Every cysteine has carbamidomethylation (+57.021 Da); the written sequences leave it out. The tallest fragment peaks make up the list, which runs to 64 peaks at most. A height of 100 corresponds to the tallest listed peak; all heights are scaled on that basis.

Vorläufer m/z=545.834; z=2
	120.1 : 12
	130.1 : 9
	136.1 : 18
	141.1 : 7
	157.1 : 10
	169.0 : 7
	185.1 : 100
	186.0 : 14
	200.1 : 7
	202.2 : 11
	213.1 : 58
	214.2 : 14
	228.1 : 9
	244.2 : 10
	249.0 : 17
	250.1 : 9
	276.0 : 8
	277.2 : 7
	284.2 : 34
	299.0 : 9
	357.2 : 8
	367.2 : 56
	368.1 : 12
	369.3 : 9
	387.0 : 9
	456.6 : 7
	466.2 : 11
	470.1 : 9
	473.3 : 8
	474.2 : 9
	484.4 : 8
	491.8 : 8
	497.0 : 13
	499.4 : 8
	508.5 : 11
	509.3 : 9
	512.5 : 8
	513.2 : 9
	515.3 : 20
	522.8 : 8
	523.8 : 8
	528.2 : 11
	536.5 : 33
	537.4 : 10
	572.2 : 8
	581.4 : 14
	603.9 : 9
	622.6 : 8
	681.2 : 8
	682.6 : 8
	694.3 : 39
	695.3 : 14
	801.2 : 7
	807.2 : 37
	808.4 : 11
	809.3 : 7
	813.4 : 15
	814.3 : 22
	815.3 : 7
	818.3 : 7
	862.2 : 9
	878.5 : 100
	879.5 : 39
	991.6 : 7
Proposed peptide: VLALLDVPDK(+8.01)
Confidence in the match: almost certain
PTMs: a heavy SILAC label on K10
Calculated mass: 1089.6525 Da
Source protein: Golgi-resident adenosine 3',5'-bisphosphate 3'-phosphatase (BPNT2, F1RT67)
Protein positions: 273-282
Precursor neutral mass: 1089.653 Da
Ion assignments:
185.1 a2
213.1 b2
284.2 b3
367.2 y3
368.1 y3 isotope
466.2 y4
536.5 precursor-H2O 2+
581.4 y5
694.3 y6
695.3 y6 isotope
807.2 y7
808.4 y7 isotope
878.5 y8
879.5 y8 isotope
991.6 y9

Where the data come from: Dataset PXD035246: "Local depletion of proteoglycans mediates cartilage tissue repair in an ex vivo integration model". Sample: Sus scrofa domesticus. Experimental condition: material: articular cartilage explant; medium: SILAC DMEM with 10% dialyzed FBS, heavy arginine and lysine. Protein cleavage by trypsin. Spectra were acquired by HCD fragmentation; the instrument was Orbitrap Fusion Lumos. Fragments were measured at unit resolution, so match them within 0.5 m/z.